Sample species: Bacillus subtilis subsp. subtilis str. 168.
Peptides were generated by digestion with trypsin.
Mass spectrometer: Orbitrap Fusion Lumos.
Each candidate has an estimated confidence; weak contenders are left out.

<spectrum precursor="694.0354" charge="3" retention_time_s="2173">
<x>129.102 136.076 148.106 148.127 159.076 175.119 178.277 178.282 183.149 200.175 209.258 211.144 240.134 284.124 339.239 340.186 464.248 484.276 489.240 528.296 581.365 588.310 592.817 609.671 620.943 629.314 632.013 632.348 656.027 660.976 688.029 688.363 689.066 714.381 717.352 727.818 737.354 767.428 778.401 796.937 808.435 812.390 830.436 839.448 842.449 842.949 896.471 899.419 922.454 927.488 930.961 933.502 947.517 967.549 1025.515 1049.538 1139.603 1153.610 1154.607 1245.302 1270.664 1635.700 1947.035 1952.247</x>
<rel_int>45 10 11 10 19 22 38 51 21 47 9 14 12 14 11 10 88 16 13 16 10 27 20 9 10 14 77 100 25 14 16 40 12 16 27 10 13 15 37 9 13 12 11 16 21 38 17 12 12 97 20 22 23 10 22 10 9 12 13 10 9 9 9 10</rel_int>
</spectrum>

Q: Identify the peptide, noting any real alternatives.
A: DAPIKEIEEKPLEVAQDR 99%

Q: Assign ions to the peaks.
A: a2 159.076 | y1 175.119 | int. PI-CO 183.149 | int. PI 211.144 | b3 284.124 | int. PIK 339.239 | int. PLE 340.186 | y8^2 464.248 | y4 489.240 | y9^2 528.296 | int. PIKEI 581.365 | y5 588.310 | y10^2 592.817 | y16^3 632.013 | y16^3 M+1 632.348 | p-H2O^3 688.029 | p-NH3^3 688.363 | y6 717.352 | b7 767.428 | y13^2 778.401 | y7 830.436 | y14^2 842.449 | y14^2 M+1 842.949 | b8 896.471 | y8 927.488 | y16^2 947.517 | b9 1025.515 | b10 1153.610 | b10 M+1 1154.607